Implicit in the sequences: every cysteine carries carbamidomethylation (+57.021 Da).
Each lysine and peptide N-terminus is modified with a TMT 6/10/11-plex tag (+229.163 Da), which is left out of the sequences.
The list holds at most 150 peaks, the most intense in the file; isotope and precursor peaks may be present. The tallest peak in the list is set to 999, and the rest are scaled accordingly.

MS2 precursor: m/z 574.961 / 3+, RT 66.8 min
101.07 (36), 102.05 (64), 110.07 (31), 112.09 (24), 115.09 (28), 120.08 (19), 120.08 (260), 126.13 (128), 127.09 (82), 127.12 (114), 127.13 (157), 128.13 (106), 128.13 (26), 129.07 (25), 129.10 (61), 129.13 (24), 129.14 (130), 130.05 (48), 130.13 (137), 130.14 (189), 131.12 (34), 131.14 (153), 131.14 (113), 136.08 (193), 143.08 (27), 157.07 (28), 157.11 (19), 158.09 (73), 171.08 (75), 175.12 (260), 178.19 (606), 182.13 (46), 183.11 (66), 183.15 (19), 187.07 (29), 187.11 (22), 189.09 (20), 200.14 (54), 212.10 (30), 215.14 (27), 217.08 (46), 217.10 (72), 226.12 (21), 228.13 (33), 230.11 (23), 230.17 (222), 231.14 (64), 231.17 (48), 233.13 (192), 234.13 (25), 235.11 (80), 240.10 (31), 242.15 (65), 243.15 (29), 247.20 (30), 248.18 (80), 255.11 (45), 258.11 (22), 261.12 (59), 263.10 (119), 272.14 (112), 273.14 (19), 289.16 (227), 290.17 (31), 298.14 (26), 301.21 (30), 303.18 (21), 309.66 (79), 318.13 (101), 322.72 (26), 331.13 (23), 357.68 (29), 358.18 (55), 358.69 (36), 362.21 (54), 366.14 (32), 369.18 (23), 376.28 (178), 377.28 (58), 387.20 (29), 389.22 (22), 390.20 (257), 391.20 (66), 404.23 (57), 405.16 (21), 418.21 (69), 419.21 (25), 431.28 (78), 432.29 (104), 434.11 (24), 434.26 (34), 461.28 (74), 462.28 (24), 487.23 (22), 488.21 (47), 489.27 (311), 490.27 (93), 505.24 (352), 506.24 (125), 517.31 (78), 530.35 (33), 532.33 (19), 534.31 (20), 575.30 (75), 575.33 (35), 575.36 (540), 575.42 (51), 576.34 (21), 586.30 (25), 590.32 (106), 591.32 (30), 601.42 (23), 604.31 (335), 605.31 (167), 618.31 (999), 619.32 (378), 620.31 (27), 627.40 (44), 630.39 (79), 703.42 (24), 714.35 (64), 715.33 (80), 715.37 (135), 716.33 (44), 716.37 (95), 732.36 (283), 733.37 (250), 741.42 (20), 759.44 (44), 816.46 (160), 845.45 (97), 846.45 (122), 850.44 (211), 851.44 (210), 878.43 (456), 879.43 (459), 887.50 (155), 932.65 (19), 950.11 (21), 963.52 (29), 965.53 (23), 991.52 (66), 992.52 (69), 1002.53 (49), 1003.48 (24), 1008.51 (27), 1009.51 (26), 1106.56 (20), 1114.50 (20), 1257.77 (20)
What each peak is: 175.12 [y1 +R]; 289.16 [y2 +N]; 418.21 [y3 +E]; 505.24 [y4 +S]; 604.31 [y5 +V]; 732.36 [y6 +Q]; 845.45 [y7 +I]; 1008.51 [y8 +Y]; 390.20 [b1 +C]; 489.27 [b2 +V]; 618.31 [b3 +E]; 715.37 [b4 +P]; 878.43 [b5 +Y]; 991.52 [b6 +I]; 157.11 [y1-H2O]; 158.09 [y1-NH3]; 272.14 [y2-NH3]; 487.23 [y4-H2O]; 488.21 [y4-NH3]; 586.30 [y5-H2O]; 714.35 [y6-H2O]; 715.33 [y6-NH3]; 357.68 [y6-H2O^2]; 362.21 [a1]; 461.28 [a2]; 590.32 [a3]; 850.44 [a5]; 963.52 [a6]; 187.11 [internal VS]; 189.09 [internal SE-CO]; 200.14 [internal QV-CO]; 217.08 [internal SE]; 228.13 [internal QV]; 233.13 [internal PY-CO]; 242.15 [internal IQ]; 261.12 [internal PY]; 331.13 [internal SEN]; 101.07 [immonium Q]; 102.05 [immonium E]; 112.09 [immonium R-NH3]; 136.08 [immonium Y]; 230.17 [whole tag]; 126.13 [tag reporter]; 127.12 [tag reporter]; 127.13 [tag reporter]; 128.13 [tag reporter]; 128.13 [tag reporter]; 129.13 [tag reporter]; 129.14 [tag reporter]; 130.13 [tag reporter]; 130.14 [tag reporter]; 131.14 [tag reporter]; 131.14 [tag reporter]; 231.17 [whole tag iso1]; 234.13 [internal PY-CO iso1]; 273.14 [y2-NH3 iso1]; 290.17 [y2 iso1]; 391.20 [b1 iso1]; 419.21 [y3 iso1]; 462.28 [a2 iso1]; 490.27 [b2 iso1]; 506.24 [y4 iso1]; 591.32 [a3 iso1]; 605.31 [y5 iso1]; 619.32 [b3 iso1]; 716.33 [y6-NH3 iso1]; 716.37 [b4 iso1]; 733.37 [y6 iso1]; 851.44 [a5 iso1]; 879.43 [b5 iso1]; 992.52 [b6 iso1]; 1009.51 [y8 iso1]
Putative peptide: CVEPYIQVSENR - 99%
PTMs: only the fixed ones
Theoretical neutral mass: 1721.8610 Da
Cleavages seen: 11 of 11
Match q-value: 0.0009
Protein: EGF-containing fibulin-like extracellular matrix protein 2 (EFEMP2, O95967)
Taxon: Homo sapiens
Observed mass: 1721.861 Da

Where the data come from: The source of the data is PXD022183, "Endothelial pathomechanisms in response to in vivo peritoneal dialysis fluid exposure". The sample was obtained from Homo sapiens. Protein cleavage by trypsin. Mass spectrometer: Q Exactive. Fragmentation method: HCD.